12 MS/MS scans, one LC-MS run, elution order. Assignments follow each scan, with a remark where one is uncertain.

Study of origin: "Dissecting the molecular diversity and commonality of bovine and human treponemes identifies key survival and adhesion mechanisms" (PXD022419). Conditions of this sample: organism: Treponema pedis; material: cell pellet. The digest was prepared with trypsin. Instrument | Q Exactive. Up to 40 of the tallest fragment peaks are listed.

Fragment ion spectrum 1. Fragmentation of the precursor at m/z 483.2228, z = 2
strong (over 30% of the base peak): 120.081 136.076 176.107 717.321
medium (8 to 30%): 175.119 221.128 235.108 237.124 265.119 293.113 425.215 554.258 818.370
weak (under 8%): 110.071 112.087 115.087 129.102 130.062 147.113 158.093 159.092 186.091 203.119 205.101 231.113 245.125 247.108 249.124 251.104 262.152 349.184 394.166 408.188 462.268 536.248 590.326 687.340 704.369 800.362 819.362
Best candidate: unknown

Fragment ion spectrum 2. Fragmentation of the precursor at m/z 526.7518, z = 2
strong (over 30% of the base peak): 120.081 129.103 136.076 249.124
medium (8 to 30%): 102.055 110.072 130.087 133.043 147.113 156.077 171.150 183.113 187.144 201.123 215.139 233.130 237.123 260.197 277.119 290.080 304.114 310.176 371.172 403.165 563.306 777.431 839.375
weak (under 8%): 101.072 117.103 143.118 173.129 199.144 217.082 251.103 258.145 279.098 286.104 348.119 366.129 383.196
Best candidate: TYDYSIYK (toss-up)
Annotation:
y1-18: 129.10
y1-17: 130.09
imm Y: 136.08
y1: 147.11
a2: 237.12
y2: 310.18

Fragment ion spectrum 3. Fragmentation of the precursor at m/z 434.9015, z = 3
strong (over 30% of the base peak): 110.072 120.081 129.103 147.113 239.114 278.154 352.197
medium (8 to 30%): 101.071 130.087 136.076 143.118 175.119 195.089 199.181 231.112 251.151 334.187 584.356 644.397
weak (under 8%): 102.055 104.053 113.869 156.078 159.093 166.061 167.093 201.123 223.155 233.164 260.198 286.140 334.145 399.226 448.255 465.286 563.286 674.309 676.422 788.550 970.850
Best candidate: LTHLFQDGIMK (very likely)
Matched intensity: 69% | Bond coverage: 6 of 10
Annotation:
imm Q: 101.07
imm M: 104.05
imm H: 110.07
imm F: 120.08
y1-18: 129.10
y1-17: 130.09
y1: 147.11
int(HL-28): 223.16
int(TH): 239.11
int(HL): 251.15
y2: 278.15
int(DGI): 286.14
b3-18: 334.19
b3: 352.20
y4: 448.26
b4: 465.29
y5: 563.29
y6-17: 674.31

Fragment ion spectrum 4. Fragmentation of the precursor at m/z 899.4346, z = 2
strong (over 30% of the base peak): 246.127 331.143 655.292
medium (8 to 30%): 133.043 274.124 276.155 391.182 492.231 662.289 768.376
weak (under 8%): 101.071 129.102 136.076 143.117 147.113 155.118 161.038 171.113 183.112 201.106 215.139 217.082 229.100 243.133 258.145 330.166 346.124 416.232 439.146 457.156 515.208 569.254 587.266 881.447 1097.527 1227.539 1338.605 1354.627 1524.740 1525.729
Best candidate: unknown

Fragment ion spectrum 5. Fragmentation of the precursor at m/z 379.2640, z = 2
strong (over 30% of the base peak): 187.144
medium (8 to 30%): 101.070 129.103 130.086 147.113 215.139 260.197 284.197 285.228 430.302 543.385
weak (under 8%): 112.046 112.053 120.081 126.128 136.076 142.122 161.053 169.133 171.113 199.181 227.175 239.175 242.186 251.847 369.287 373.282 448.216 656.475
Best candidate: TLLGILK (near certain)
Matched intensity: 82% | Bond coverage: 6 of 6
Annotation:
y1-18: 129.10
y1-17: 130.09
y1: 147.11
int(LG): 171.11
a2: 187.14
int(LL-28): 199.18
b2: 215.14
int(LL): 227.18
y2-18: 242.19
y2: 260.20
int(LLG): 284.20
y3: 373.28
y4: 430.30
y5: 543.39
y6: 656.48

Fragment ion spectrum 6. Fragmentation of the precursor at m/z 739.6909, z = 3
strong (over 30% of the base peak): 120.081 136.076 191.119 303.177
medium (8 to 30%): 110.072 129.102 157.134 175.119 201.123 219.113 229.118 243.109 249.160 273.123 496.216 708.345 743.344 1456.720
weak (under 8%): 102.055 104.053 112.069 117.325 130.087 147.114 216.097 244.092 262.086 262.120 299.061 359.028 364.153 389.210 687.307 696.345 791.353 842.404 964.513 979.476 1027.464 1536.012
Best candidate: no reliable match

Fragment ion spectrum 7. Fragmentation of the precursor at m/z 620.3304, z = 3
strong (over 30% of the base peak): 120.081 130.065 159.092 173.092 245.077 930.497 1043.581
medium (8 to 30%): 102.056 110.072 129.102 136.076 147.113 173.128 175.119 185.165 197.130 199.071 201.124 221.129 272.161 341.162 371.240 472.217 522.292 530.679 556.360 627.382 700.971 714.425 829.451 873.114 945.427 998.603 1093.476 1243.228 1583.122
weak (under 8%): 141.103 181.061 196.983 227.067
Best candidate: none found
A peptide near this m/z would explain some peaks: EDLWTAVITDSAGKPVR, charge 3, m/z 620.00; its peaks: y1 175.12, b2 245.08, y3 371.24, y5 556.36, y7 714.43, y8 829.45, y9 930.50, y10 1043.58

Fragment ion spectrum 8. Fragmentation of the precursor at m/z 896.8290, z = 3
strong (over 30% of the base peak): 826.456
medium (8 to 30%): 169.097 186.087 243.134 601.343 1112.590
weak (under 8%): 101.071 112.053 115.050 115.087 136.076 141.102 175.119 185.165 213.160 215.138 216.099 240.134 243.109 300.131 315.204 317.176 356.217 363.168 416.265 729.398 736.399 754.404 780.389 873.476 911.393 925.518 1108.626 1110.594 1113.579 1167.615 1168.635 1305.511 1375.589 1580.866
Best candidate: unknown

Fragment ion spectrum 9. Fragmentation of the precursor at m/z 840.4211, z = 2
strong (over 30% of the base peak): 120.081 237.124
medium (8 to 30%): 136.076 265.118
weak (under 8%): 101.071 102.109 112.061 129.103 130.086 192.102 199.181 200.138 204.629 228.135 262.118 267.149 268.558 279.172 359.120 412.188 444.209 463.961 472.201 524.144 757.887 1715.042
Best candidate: unidentified

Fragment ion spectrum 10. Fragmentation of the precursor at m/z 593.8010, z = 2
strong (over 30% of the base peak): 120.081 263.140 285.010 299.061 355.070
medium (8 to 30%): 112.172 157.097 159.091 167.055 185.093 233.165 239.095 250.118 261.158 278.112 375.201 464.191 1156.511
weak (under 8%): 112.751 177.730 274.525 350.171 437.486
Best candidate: unassigned

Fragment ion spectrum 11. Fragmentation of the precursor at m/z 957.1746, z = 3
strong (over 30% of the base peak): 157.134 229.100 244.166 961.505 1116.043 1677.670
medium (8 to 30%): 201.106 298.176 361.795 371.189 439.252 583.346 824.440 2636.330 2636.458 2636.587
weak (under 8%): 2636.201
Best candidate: no peptide assigned

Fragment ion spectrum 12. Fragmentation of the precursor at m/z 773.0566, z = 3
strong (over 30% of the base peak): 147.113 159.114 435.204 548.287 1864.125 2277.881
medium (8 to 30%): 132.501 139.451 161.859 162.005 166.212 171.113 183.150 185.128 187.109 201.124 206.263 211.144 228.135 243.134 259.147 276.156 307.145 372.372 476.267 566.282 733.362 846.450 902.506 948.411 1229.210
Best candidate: SVGGTDLGM[+15.9949]NPLEALLNALGAC[+57.0215]K (very likely)
Matched intensity: 61% | Bond coverage: 8 of 22
Annotation:
y1: 147.11
a2: 159.11
int(LG): 171.11
int(PL-28): 183.15
int(AL): 185.13
b2: 187.11
int(PL): 211.14
int(LN): 228.14
int(LE): 243.13
y2: 307.15
y4: 435.20
y5: 548.29
y7: 733.36
y8: 846.45
b10: 948.41